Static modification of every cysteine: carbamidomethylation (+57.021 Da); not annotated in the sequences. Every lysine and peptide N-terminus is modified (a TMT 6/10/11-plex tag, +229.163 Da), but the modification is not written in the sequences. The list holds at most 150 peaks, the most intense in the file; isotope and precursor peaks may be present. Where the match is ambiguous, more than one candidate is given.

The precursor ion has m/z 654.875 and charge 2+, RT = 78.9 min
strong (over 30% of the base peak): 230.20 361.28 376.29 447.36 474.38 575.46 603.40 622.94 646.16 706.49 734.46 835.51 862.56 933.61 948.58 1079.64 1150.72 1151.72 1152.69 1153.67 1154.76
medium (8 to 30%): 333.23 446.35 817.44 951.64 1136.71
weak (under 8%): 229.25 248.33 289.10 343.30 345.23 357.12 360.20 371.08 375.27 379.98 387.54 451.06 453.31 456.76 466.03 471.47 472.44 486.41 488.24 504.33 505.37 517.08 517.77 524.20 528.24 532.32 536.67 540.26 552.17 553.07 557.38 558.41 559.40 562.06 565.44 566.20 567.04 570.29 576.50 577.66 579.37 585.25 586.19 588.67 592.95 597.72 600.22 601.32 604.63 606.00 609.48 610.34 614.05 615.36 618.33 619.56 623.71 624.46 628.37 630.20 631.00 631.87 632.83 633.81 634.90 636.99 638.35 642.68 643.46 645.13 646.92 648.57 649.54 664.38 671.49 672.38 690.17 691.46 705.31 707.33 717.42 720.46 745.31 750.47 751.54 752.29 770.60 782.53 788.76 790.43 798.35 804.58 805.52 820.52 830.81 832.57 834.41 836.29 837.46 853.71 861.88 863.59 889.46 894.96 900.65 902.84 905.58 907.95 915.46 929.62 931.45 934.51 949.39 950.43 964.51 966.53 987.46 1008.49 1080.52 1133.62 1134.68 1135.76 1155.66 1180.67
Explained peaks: 376.29 -> y1, 447.36 -> y2, 706.49 -> y4, 835.51 -> y5, 948.58 -> y6, 361.28 -> b1, 474.38 -> b2, 603.40 -> b3, 734.46 -> b4, 862.56 -> b5, 933.61 -> b6, 557.38 -> y3-H2O, 558.41 -> y3-NH3, 817.44 -> y5-H2O, 333.23 -> a1, 446.35 -> a2, 905.58 -> a6, 575.46 -> y3 or a3, 646.16 -> parent-H2O 2+, 559.40 -> y3-NH3 13C, 707.33 -> y4 13C, 863.59 -> b5 13C, 934.51 -> b6 13C, 949.39 -> y6 13C
Hits:
- MIEMQAK (secure, 99%)
Elemental formula: C51[13C]8H103N11[15N]2O15S2 | Intensity explained: 55% | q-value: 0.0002 | Protein match: Kinesin-like protein KIF3A (KIF3A, Q9Y496) | Residues: 419-425

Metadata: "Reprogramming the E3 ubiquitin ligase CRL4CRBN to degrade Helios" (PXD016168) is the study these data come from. The sample originates from Homo sapiens. The sample: run type: fraction series; strain: Jurkat; material: cells; health: T-cell acute lymphoblastic leukemia cell line; time: 4 hours; tmt channels: vehicle (DMSO) x3, ALV1 1 µM, ALV2 1 µM; fraction: 19. Protease: trypsin. MS/MS on Orbitrap Fusion Lumos, fragmentation by CID. MS2 resolution: low (0.5 m/z tolerance).